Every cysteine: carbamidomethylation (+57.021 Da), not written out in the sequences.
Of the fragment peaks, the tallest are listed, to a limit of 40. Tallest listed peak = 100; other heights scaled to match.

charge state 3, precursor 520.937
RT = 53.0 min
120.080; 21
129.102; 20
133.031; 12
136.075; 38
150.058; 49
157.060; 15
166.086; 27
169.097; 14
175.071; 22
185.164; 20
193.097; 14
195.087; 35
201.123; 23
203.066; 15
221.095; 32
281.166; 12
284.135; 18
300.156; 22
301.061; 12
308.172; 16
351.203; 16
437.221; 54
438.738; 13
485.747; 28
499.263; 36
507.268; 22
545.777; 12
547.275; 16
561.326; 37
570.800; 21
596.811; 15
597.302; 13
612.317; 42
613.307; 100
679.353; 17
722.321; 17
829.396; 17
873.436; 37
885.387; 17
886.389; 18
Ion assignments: 150.058 -> y1, 221.095 -> y2, 195.087 -> b2, 308.172 -> b3, 873.436 -> b9, 437.221 -> b9(2+), 485.747 -> b10(2+), 570.800 -> b12(2+), 612.317 -> b13-H2O(2+)
Top candidate: GHISGGHINPAVTVAM
Confidence: 90%
Intensity explained: 32% | Cleavages seen: 7 of 15 | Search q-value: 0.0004 | Protein: Aquaporin-4 (AQP4, P55087) | Position in protein: 89-104 | Measured neutral mass: 1559.789 Da | Specificity: one end was not made by the enzyme | Order not shown by the fragments: G1-H2, S4-N9, A11-V12, T13-V14

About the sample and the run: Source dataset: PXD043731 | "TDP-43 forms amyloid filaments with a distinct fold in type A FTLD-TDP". Sample: Homo sapiens. The digestion used chymotrypsin. The instrument was Orbitrap Eclipse, and the fragmentation method was HCD.